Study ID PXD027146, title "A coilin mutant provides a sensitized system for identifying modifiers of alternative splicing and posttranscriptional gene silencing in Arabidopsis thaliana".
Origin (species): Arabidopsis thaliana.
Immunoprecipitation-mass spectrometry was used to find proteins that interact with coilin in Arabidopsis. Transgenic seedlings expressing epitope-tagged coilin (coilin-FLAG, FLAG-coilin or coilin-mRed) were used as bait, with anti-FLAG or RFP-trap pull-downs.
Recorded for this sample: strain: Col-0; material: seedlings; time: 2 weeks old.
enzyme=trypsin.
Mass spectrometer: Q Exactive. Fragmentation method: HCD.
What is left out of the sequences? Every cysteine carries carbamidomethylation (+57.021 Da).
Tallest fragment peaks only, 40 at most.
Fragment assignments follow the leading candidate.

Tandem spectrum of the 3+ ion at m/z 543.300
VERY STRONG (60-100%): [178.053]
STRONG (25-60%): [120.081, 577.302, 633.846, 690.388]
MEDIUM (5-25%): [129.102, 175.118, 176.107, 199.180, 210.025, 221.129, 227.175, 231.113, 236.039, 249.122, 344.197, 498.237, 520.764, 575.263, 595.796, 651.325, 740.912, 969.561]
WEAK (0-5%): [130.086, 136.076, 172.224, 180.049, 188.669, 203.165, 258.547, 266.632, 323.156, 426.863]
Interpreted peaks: 120.081 = F immonium; 175.118 = y1; 199.180 = II-CO internal; 221.129 = a2; 227.175 = II internal; 231.113 = b2-H2O; 249.122 = b2; 344.197 = b3-H2O; 498.237 = y4; 520.764 = y9(2+); 577.302 = y10(2+); 633.846 = y11(2+); 690.388 = y12(2+); 740.912 = y13(2+)
Rank 1: FTIILLTGRDEGHR
Match confidence: high
Modified residues: none; Formula: C72H118N22O21; Theoretical neutral mass: 1626.8842 Da; Share of listed intensity explained: 53%; Bonds covered: 7 of 13; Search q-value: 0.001; Measured neutral mass: 1626.878 Da